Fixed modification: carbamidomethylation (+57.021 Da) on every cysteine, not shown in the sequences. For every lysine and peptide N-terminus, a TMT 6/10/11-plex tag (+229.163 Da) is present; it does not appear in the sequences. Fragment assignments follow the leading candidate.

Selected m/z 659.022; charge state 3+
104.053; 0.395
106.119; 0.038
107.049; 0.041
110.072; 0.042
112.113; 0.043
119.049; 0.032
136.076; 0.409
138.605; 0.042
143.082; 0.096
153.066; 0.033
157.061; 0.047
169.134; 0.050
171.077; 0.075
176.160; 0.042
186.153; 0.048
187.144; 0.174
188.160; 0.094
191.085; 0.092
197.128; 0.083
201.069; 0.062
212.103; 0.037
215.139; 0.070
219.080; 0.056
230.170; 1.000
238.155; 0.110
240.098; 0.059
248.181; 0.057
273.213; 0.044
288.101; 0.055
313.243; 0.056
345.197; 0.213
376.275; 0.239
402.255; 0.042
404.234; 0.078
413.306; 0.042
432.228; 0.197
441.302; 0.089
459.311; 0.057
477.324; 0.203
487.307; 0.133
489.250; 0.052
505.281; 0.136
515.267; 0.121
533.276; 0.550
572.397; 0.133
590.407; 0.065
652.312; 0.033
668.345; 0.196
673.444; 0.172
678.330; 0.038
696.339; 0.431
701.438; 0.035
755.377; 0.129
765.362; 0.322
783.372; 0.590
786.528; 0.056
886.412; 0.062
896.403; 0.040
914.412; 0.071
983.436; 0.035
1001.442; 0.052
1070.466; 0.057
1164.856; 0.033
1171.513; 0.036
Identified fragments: 376.275 y(1) +K; 477.324 y(2) +T; 590.407 y(3) +L; 673.444 y(4) +T[Dehydrated]; 786.528 y(5) +L; 345.197 b(1) +D; 432.228 b(2) +S; 533.276 b(3) +T; 696.339 b(4) +Y; 783.372 b(5) +S; 914.412 b(6) +M; 1001.442 b(7) +S; 459.311 y(2)-H2O; 572.397 y(3)-H2O; 515.267 b(3)-H2O; 678.330 b(4)-H2O; 765.362 b(5)-H2O; 896.403 b(6)-H2O; 983.436 b(7)-H2O; 1070.466 b(8)-H2O; 1171.513 b(9)-H2O; 404.234 a(2); 505.281 a(3); 668.345 a(4); 755.377 a(5); 886.412 a(6); 169.134 internal LT[Dehydrated]-CO; 187.144 internal TL-CO; 191.085 internal SM-CO; 197.128 internal LT[Dehydrated]; 201.069 internal SM-H2O; 215.139 internal TL; 219.080 internal SM; 104.053 Imm-M; 136.076 Imm-Y; 230.170 tag ion
Interpretation: DSTYSMSSTLT[Dehydrated]LTK (confidence 0.70); alternatively DSTYSMSSTLTLT[Dehydrated]K (confidence 0.15)
Positional isomers that this scan does not fully resolve.

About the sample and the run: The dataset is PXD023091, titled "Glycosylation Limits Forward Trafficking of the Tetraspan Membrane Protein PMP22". The biological material was derived from Homo sapiens. The proteins underwent trypsin digestion. Fragmentation type: HCD.